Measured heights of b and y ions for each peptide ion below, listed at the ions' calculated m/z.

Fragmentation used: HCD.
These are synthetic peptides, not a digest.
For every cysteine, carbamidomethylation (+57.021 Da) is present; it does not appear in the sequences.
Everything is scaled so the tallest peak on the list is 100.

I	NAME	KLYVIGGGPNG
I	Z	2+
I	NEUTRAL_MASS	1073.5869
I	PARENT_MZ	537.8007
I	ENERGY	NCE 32
Product m/z | Abund | Ion
190.082 | 6 | y2
242.186 | 9 | b2
287.135 | 48 | y3
337.715 | 11 | b6^2
344.156 | 20 | y4
366.226 | 5 | b7^2
401.178 | 6 | y5
405.250 | 20 | b3
458.199 | 30 | y6
504.318 | 42 | b4
571.283 | 26 | y7
617.402 | 48 | b5
674.424 | 8 | b6
731.445 | 14 | b7
788.466 | 100 | b8
$$$$

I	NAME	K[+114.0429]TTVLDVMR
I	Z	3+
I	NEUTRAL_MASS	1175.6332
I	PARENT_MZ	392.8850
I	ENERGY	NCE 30
Product m/z | Abund | Ion
175.119 | 26 | y1
203.118 | 3 | y3^2
306.159 | 26 | y2
344.193 | 8 | b2
405.228 | 52 | y3
445.241 | 29 | b3
520.255 | 100 | y4
544.309 | 39 | b4
633.339 | 57 | y5
657.393 | 3 | b5
732.407 | 10 | y6
772.420 | 3 | b6
833.455 | 2 | y7
$$$$

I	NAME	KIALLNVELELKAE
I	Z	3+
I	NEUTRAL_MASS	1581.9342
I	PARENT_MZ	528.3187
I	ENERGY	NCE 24
Product m/z | Abund | Ion
148.060 | 12 | y1
219.098 | 13 | y2
242.186 | 10 | b2
270.199 | 2 | b5^2
295.163 | 3 | y5^2
313.223 | 6 | b3
327.221 | 14 | b6^2
347.193 | 25 | y3
351.705 | 35 | y6^2
376.755 | 28 | b7^2
416.227 | 7 | y7^2
426.307 | 21 | b4
441.276 | 27 | b8^2
460.277 | 46 | y4
465.761 | 10 | y8^2
497.818 | 7 | b9^2
522.782 | 2 | y9^2
539.392 | 25 | b5
562.340 | 5 | b10^2
579.324 | 2 | y10^2
589.319 | 73 | y5
653.434 | 80 | b6
682.929 | 2 | b12^2
702.403 | 100 | y6
718.448 | 7 | b13^2
752.503 | 43 | b7
831.446 | 41 | y7
881.545 | 42 | b8
930.514 | 5 | y8
994.630 | 4 | b9
1123.672 | 3 | b10
1236.756 | 3 | b11
$$$$

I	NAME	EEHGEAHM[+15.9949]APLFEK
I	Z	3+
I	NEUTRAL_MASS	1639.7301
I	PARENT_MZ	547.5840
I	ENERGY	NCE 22
Product m/z | Abund | Ion
147.113 | 27 | y1
259.092 | 16 | b2
276.155 | 8 | y2
395.659 | 46 | b7^2
396.151 | 32 | b3
423.224 | 5 | y3
426.220 | 14 | y7^2
469.177 | 54 | b8^2
494.750 | 14 | y8^2
504.696 | 46 | b9^2
530.268 | 78 | y9^2
553.222 | 3 | b10^2
582.215 | 24 | b5
594.790 | 5 | y10^2
609.764 | 19 | b11^2
623.300 | 100 | y11^2
633.361 | 46 | y5
653.253 | 8 | b6
683.298 | 22 | b12^2
691.830 | 100 | y12^2
704.398 | 43 | y6
747.820 | 51 | b13^2
790.311 | 8 | b7
851.433 | 38 | y7
$$$$

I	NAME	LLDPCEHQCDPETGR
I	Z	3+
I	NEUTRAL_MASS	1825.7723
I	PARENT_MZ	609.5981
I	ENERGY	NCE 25
Product m/z | Abund | Ion
227.175 | 20 | b2
280.145 | 2 | y5^2
342.202 | 15 | b3
550.233 | 1 | y9^2
559.283 | 15 | y5
634.755 | 2 | b10^2
674.310 | 1 | y6
694.770 | 3 | y11^2
743.296 | 88 | y12^2
800.809 | 100 | y13^2
834.341 | 2 | y7
857.351 | 16 | y14^2
962.400 | 1 | y8
$$$$

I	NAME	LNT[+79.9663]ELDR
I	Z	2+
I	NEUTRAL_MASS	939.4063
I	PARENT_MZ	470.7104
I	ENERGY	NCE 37
Product m/z | Abund | Ion
175.119 | 94 | y1
228.134 | 23 | b2
290.146 | 38 | y2
403.230 | 100 | y3
409.148 | 2 | b3
532.273 | 67 | y4
827.329 | 4 | y6
$$$$

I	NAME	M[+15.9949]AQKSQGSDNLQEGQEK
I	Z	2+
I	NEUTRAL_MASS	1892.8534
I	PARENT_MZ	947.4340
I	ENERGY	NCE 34
Product m/z | Abund | Ion
147.113 | 16 | y1
219.080 | 35 | b2
276.155 | 31 | y2
347.138 | 83 | b3
404.214 | 6 | y3
461.235 | 100 | y4
475.233 | 13 | b4
562.265 | 15 | b5
590.278 | 64 | y5
690.324 | 11 | b6
718.337 | 44 | y6
774.368 | 23 | y14^2
831.421 | 21 | y7
838.398 | 9 | y15^2
873.916 | 6 | y16^2
874.381 | 7 | b16^2
945.464 | 41 | y8
949.404 | 8 | b9
1060.491 | 18 | y9
1063.447 | 6 | b10
1147.523 | 15 | y10
1176.531 | 6 | b11
1204.544 | 64 | y11
1332.603 | 13 | y12
1419.635 | 72 | y13
1433.633 | 7 | b13
1547.730 | 18 | y14
$$$$

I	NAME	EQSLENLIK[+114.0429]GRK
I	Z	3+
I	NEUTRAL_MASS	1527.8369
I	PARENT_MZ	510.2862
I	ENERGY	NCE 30
Product m/z | Abund | Ion
147.113 | 19 | y1
258.108 | 5 | b2
301.690 | 6 | y4^2
358.232 | 6 | y5^2
360.235 | 9 | y3
414.774 | 6 | y6^2
458.225 | 2 | b4
471.796 | 18 | y7^2
536.317 | 56 | y8^2
592.859 | 22 | y9^2
602.373 | 13 | y4
636.375 | 100 | y10^2
691.873 | 14 | b11^2
715.457 | 14 | y5
828.541 | 4 | y6
942.584 | 4 | y7
1071.627 | 3 | y8
$$$$

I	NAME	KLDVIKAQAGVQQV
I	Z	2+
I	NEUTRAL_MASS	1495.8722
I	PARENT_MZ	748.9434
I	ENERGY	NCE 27
Product m/z | Abund | Ion
118.086 | 3 | y1
242.186 | 18 | b2
246.145 | 51 | y2
357.213 | 17 | b3
374.203 | 34 | y3
456.282 | 24 | b4
512.811 | 4 | b10^2
530.293 | 8 | y5
562.345 | 12 | b11^2
569.366 | 52 | b5
601.330 | 13 | y6
626.375 | 48 | b12^2
690.404 | 100 | b13^2
697.461 | 25 | b6
729.389 | 10 | y7
768.498 | 17 | b7
800.426 | 12 | y8
896.556 | 27 | b8
928.521 | 31 | y9
967.594 | 26 | b9
1024.615 | 15 | b10
1041.605 | 22 | y10
1123.683 | 67 | b11
1140.674 | 13 | y11
1251.742 | 49 | b12
1255.700 | 21 | y12
1368.785 | 9 | y13
$$$$